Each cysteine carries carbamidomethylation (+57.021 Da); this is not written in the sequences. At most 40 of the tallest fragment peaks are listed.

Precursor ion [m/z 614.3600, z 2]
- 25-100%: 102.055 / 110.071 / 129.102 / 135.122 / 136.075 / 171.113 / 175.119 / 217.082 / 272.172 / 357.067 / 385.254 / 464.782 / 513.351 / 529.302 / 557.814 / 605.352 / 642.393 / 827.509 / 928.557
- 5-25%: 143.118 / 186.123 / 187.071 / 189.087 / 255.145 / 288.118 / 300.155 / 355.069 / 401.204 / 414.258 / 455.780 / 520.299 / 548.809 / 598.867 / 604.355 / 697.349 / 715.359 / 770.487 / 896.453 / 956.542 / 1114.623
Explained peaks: 175.119 is y1 +R, 272.172 is y2 +P, 385.254 is y3 +L, 513.351 is y4 +K, 642.393 is y5 +E, 770.487 is y6 +K, 827.509 is y7 +G, 414.258 is y7 2+, 928.557 is y8 +T, 464.782 is y8 2+, 529.302 is y9 2+ +E, 1114.623 is y10 +G, 557.814 is y10 2+, 171.113 is b2 +LG, 300.155 is b3 +E, 401.204 is b4 +T, 715.359 is b7 +GKE, 956.542 is b9 +KL, 255.145 is y2-NH3, 455.780 is y8-H2O 2+, 520.299 is y9-H2O 2+, 548.809 is y10-H2O 2+, 697.349 is b7-H2O, 143.118 is a2, 605.352 is prec-H2O 2+, 186.123 is int(GK), 187.071 is int(GE), 288.118 is int(GET), 102.055 is imm E
Possible identities:
#1 LGETGKEKLPR 0.90
Mods: none
Chemical formula: C53H94N16O17
Theoretical neutral mass: 1226.6983 Da
Protein: Small ribosomal subunit protein uS17 (RPS11, P62280)
Protein positions: 25-35
Protein's organism: Homo sapiens
Residues the ladder does not order: none

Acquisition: The biological source of the sample is Homo sapiens. Proteomic profiling of the brain-metastatic breast cancer cell line 231-BR, looking for biomarkers and therapeutic targets of brain metastasis. The runs appear to be fractions or samples (S1-S4) with replicate injections. The technique used to fragment the peptides was HCD.